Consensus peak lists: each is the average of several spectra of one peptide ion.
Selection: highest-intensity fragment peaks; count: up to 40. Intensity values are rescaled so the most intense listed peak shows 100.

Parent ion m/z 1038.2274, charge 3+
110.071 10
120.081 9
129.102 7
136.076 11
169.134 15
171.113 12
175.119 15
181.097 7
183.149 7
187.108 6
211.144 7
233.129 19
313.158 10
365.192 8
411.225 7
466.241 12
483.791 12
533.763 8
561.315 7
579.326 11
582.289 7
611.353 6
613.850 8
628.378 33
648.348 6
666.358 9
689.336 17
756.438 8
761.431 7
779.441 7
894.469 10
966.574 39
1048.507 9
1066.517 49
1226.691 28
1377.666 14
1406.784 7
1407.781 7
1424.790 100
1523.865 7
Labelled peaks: 175.119: y1 +R, 628.378: y6, 756.438: y7 +Q, 966.574: y9 +PL, 483.791: y9 2+, 1226.691: y11 +PY, 613.850: y11 2+, 1424.790: y13 +PT, 1523.865: y14 +V, 365.192: b3 +INH, 466.241: b4 +T, 579.326: b5 +L, 666.358: b6 +S, 779.441: b7 +L, 894.469: b8 +D, 1066.517: b10 +GD, 533.763: b10 2+, 582.289: b11 2+ +P, 1377.666: b13 +VD, 689.336: b13 2+, 611.353: y6-NH3, 1406.784: y13-H2O, 561.315: b5-H2O, 648.348: b6-H2O, 761.431: b7-H2O, 1048.507: b10-H2O, 183.149: int(PL-CO), 187.108: int(SV), 211.144: int(PL), 411.225: int(PVDV), 110.071: imm(H), 136.076: imm(Y), 1407.781: y13-H2O isotope
Shortlist:
  INHTLSLDGDPVDVLVPTPYPLQPGSVIR	99%
Elemental formula: C141H226N36O43
From protein: Inorganic pyrophosphatase (ppa, P0A7A9)
Residues: 59-87
Species: Escherichia coli

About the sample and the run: In terms of species, the sample is from Escherichia coli. Frag. method: HCD.